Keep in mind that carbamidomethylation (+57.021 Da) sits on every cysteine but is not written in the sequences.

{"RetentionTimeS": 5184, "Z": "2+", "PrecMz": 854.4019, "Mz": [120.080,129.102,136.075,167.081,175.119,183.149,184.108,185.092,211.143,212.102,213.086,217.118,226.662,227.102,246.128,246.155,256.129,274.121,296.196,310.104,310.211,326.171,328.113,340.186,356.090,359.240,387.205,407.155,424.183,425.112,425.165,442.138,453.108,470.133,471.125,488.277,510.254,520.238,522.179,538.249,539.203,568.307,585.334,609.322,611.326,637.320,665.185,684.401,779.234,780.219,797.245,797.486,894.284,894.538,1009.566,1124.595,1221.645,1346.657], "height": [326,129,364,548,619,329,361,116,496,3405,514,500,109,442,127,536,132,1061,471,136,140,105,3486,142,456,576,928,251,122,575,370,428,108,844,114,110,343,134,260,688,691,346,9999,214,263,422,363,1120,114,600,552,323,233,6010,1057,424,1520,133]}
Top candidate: CDPNPDDPLVPEIAR (prob. 99%)
Modifications: only the fixed ones
Elemental formula: C72H114N20O26S
Error: -2.4 ppm
Matched intensity: 79%
Assigned peaks:
y1	175.12
int. PL-CO	183.15
int. PN-CO	184.11
int. DP-CO	185.09
int. PL	211.14
int. PN	212.10
int. DP	213.09
int. PE	227.10
y2	246.16
int. PLV	310.21
int. DPL	326.17
int. PDD	328.11
int. PEI	340.19
y3	359.24
int. DPNP	424.18
int. PDDP	425.17
b4-NH3	470.13
y4	488.28
int. PDDPL	538.25
y5-NH3	568.31
y5	585.33
y11²⁺	611.33
int. PDDPLV	637.32
y6	684.40
b7-NH3	797.25
y7	797.49
b8-NH3	894.28
y8	894.54
y9	1009.57
y10	1124.60
y11	1221.65

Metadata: This sample is of Homo sapiens origin. Recorded for this sample: clinical group: rheumatoid arthritis; material: CD14+ monocytes; treatment: tocilizumab; time: 4 months; method: LC-MS/MS Q Exactive. These are HCD spectra.